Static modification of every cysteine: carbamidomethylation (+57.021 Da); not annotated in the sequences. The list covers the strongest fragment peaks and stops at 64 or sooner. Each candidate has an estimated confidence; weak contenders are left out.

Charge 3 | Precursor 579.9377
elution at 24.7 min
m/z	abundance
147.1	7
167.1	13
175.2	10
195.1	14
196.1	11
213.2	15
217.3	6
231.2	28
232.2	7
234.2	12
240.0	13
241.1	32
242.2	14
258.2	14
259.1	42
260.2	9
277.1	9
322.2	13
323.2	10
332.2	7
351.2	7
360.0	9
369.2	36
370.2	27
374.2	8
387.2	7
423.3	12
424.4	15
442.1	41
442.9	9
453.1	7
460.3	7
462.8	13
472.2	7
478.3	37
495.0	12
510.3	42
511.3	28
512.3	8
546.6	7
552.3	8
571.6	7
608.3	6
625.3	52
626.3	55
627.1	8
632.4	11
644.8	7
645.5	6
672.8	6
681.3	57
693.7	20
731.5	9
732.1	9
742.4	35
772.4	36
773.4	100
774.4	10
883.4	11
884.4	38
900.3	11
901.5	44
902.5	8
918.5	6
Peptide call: EM(+15.99)TPGKDEDQLPFSK (high)
Theoretical neutral mass: 1736.7927 Da
Intensity explained: 21%
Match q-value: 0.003
Precursor neutral mass: 1736.791 Da
Peak labels: 147.1 -> y1; 234.2 -> y2; 259.1 -> b2-H2O; 277.1 -> b2; 360.0 -> b3-H2O or y6^2+; 460.3 -> y4-H2O; 478.3 -> y4; 510.3 -> b9^2+; 632.4 -> y11^2+; 681.3 -> y12^2+; 731.5 -> y13^2+

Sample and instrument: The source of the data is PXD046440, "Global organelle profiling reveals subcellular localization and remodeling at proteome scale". Species listed for the study: Homo sapiens and Human coronavirus OC43. Experimental condition: strain: HEK293; material: cells. Proteins were proteolysed with trypsin. MS instrument: Orbitrap Fusion Lumos | fragmentation: HCD. Fragment m/z values are accurate only to about 0.5.